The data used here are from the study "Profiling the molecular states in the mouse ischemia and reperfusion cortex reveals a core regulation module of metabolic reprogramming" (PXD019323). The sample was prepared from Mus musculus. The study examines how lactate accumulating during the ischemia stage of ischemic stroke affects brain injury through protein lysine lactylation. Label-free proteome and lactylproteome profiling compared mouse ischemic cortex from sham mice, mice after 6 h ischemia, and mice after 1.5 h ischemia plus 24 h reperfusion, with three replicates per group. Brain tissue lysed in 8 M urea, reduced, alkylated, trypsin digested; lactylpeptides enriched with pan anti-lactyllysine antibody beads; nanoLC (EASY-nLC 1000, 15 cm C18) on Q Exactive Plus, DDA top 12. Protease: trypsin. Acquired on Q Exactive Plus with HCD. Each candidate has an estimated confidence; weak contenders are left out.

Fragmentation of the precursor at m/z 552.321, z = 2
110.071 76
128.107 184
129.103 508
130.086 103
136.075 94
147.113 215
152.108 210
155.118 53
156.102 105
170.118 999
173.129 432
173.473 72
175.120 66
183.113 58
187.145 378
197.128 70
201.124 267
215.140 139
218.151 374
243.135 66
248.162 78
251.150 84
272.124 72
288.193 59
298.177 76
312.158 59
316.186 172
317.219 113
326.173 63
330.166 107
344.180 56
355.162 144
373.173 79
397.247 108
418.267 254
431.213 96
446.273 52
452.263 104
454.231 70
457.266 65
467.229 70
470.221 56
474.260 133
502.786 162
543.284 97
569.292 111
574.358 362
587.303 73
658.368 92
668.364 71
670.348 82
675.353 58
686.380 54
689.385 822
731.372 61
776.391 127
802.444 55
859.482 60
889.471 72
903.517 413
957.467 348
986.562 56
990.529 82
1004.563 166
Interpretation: VTK(+86.04)DGVTVAK
ID confidence: fairly high, 90%
Modifications: hydroxyisobutyrylation on K3; Monoisotopic mass: 1102.6234 Da; Intensity explained: 55%; Backbone bonds with an ion: 9 of 9; Species: Mus musculus; Observed mass: 1102.627 Da
Peak identities:
ion	m/z
y1-H2O	129.103
y1-NH3	130.086
y1	147.113
a2	173.129
b2-H2O	183.113
b2	201.124
y2	218.151
internal DGV	272.124
internal TK(+86.04)-CO	288.193
internal TK(+86.04)-H2O	298.177
internal TK(+86.04)	316.186
y3	317.219
internal K(+86.04)D	330.166
internal DGVT	373.173
b3-H2O	397.247
y4	418.267
internal TK(+86.04)D	431.213
y8++	452.263
y9++	502.786
b5-H2O	569.292
y6	574.358
b5	587.303
b6-H2O	668.364
b6	686.380
y7	689.385
y8	903.517
y9-H2O	986.562
y9	1004.563